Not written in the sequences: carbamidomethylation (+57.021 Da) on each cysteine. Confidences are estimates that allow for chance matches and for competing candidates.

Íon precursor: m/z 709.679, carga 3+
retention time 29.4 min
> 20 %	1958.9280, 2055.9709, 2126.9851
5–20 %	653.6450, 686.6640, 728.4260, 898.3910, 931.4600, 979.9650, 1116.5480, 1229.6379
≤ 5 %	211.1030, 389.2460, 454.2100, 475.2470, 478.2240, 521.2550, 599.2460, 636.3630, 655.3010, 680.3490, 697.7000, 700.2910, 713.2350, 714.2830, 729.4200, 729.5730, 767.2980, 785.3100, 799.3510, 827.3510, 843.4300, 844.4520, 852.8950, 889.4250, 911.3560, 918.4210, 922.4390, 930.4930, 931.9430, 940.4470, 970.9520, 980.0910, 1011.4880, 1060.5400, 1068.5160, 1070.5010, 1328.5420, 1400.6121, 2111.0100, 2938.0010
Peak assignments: 389.2460 y3, 521.2550 y9-H2O 2+, 599.2460 internal-PPSAMD, 653.6450 y18 3+, 728.4260 y6, 767.2980 b8-H2O, 785.3100 b8, 898.3910 b9, 922.4390 y17-H2O 2+, 930.4930 y8, 931.4600 y17 2+, 970.9520 y18-H2O 2+, 979.9650 y18 2+, 1011.4880 b10, 1068.5160 b11, 1116.5480 y10, 1229.6379 y11, 1958.9280 y18, 2055.9709 y19
Candidate: APPSAMDDLLGESDPEINKK
ID confidence: almost certain, 99%
Bonds covered: 10 of 19; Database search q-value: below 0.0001; Organism: Periconia digitata; Observed mass: 2126.015 Da

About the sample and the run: The sample was taken from Periconia digitata. Sample details: strain: Y3 (CNCM I-4278); material: mycelium. The sample was digested using trypsin. Measured on timsTOF Pro.